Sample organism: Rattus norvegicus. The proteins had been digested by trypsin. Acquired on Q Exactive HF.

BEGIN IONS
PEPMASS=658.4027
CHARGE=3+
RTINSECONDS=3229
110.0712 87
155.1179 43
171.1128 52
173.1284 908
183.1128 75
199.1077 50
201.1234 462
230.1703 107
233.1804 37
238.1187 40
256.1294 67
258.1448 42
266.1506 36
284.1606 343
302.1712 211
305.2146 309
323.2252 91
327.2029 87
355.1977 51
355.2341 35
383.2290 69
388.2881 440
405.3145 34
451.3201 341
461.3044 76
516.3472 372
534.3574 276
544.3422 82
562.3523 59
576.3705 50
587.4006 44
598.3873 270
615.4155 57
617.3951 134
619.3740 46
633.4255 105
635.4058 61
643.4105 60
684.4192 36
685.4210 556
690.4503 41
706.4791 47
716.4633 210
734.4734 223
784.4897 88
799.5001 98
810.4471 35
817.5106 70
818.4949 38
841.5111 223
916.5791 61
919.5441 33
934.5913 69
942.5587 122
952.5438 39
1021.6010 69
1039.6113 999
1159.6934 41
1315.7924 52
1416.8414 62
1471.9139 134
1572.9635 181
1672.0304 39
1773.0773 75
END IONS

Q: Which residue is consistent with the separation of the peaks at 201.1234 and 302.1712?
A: Here the gap is 101.0478, a match for threonine (T) with its residue mass of 101.0477.

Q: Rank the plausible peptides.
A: TVTVTK[TMTpro]PTGVSFK[TMTpro]
Posterior probability: 99%

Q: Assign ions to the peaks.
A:
451.3201 → y1
598.3873 → y2
685.4210 → y3
784.4897 → y4
841.5111 → y5
942.5587 → y6
1039.6113 → y7
1471.9139 → y8
1572.9635 → y9
1672.0304 → y10
1773.0773 → y11
201.1234 → b2
302.1712 → b3
934.5913 → b6
1021.6010 → y7-18
183.1128 → b2-18
284.1606 → b3-18
383.2290 → b4-18
916.5791 → b6-18
173.1284 → a2
171.1128 → internal-PT-28
199.1077 → internal-PT
238.1187 → internal-PTG-18
256.1294 → internal-PTG
258.1448 → internal-TGV
355.1977 → internal-PTGV
516.3472 → internal-TK[TMTpro]-18
534.3574 → internal-TK[TMTpro]
615.4155 → internal-VTK[TMTpro]-18
633.4255 → internal-VTK[TMTpro]
734.4734 → internal-TVTK[TMTpro]
305.2146 → cleaved tag

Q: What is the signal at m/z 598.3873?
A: The peak at m/z 598.3873 belongs to y2, i.e. the last 2 residues (FK), charge 1+.

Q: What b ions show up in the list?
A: b2, b3 and b6.

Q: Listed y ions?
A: y1, y2, y3, y4, y5, y6, y7, y8, y9, y10 and y11.